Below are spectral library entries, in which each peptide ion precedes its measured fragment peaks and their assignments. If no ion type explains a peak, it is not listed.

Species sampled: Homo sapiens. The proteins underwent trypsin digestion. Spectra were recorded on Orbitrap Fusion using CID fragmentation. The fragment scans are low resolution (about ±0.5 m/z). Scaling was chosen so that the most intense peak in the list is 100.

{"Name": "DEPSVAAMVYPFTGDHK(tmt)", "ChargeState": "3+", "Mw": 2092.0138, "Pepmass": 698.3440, "mz_array": [1063.48,925.33,900.37,802.38,801.37,783.20,748.06,712.28,692.45,670.39,646.62,617.30,599.22,597.42,510.17,376.19,245.07], "intensity_array": [4.0,19.4,7.5,4.5,8.3,16.3,26.0,14.0,9.2,8.1,8.4,100.0,4.9,21.8,10.9,4.9,4.3], "label": ["b(10)","y(15)++","b(9)","b(8) M+1","b(8)","y(12)++ or b(8)-H2O","y(11)++","y(10)++","precursor-H2O+++","b(7)","y(9)++","y(15)+++","b(6)","y(8)++","b(5)-H2O","y(1)","b(2)"]}
Reliability: 0.99

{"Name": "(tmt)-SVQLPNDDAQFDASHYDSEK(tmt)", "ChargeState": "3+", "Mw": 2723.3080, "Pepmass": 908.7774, "mz_array": [1297.57,1280.45,1174.86,1170.60,1169.49,1165.65,1098.53,1094.60,1067.09,1009.62,1007.43,870.38,868.52,814.04,806.89,707.30,657.39,592.31,544.26,376.24], "intensity_array": [41.5,28.8,35.2,27.5,31.6,37.1,37.8,86.3,40.7,46.7,33.0,100.0,49.1,49.9,29.3,62.5,96.4,54.8,54.7,40.8], "label": ["b(10)","y(9)","b(19)++","b(9) M+1","b(9)","y(8)","b(8)","y(7)","b(17)++","b(16)++","y(6)","y(5)","b(6)","y(12)++","b(13)-H2O++","y(4)","b(4)","y(3)","b(3)","y(1)"]}
Reliability: 0.99

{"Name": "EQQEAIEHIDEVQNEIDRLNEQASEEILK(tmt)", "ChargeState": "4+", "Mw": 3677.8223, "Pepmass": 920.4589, "mz_array": [1366.69,1101.96,1095.84,1064.25,1058.22,1026.57,983.72,977.58,947.59,731.40,602.41,490.36,489.30,377.26,376.22], "intensity_array": [9.0,100.0,17.8,93.2,17.1,40.4,9.0,9.5,3.3,6.3,6.8,4.1,27.8,2.7,18.4], "label": ["b(23)++","b(28)+++","b(28)-H2O+++","b(27)+++","b(27)-H2O+++","b(26)+++","b(25)+++","b(25)-H2O+++","y(6)","y(4)","y(3)","y(2) M+1","y(2)","y(1) M+1","y(1)"]}
Reliability: 0.98

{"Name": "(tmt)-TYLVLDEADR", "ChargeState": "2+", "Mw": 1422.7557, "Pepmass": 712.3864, "mz_array": [1250.62,1249.60,1231.56,1134.63,1094.47,1093.52,1064.64,1063.53,935.51,934.46,930.44,820.49,819.41,817.30,718.35,706.43,703.29,678.35,607.34,605.23,588.16,579.23,494.25,491.28,490.16,472.07,466.20,361.14,331.11], "intensity_array": [8.3,58.9,8.6,7.9,8.5,22.3,7.0,29.3,15.6,100.0,17.1,7.9,24.3,19.5,9.2,26.1,33.8,8.0,28.3,9.8,6.3,6.7,18.8,8.1,88.7,14.4,7.6,17.2,12.1], "label": ["b(9) M+1","b(9)","b(9)-H2O","b(8)","y(9) M+1","y(9)","b(7) M+1","b(7)","b(6) M+1","b(6)","y(8)","b(5) M+1","b(5)","y(7)","y(6)","b(4)","precursor-H2O++","a(4)","b(3)","y(5)","y(5)-NH3","a(3)","b(2)","y(4) M+1","y(4)","y(4)-H2O","a(2)","y(3)","b(1)"]}
Reliability: 0.99

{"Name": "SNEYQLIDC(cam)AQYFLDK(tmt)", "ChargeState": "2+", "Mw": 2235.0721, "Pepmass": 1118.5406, "mz_array": [1616.71,1615.58,1614.62,1501.74,1486.59,1485.54,1388.58,1322.51,1273.54,1194.36,1105.48,1042.51,914.52,848.34,830.19,752.36,751.30,735.37,717.14,604.24], "intensity_array": [23.6,58.6,26.2,31.6,27.1,26.2,100.0,25.0,28.5,28.8,22.2,33.2,31.8,37.9,26.9,26.6,42.6,26.2,24.6,32.7], "label": ["b(13)-NH3 M+1","b(13)-NH3","b(13)-H2O or y(11)","y(10)","b(12) M+1","b(12)","y(9)","b(11)","y(8)","b(10)","b(9)-H2O","y(6)","y(5)","b(7)","b(7)-H2O","y(4) M+1","y(4)","b(6)","b(6)-H2O","y(3) or b(5)-H2O"]}
Reliability: 0.99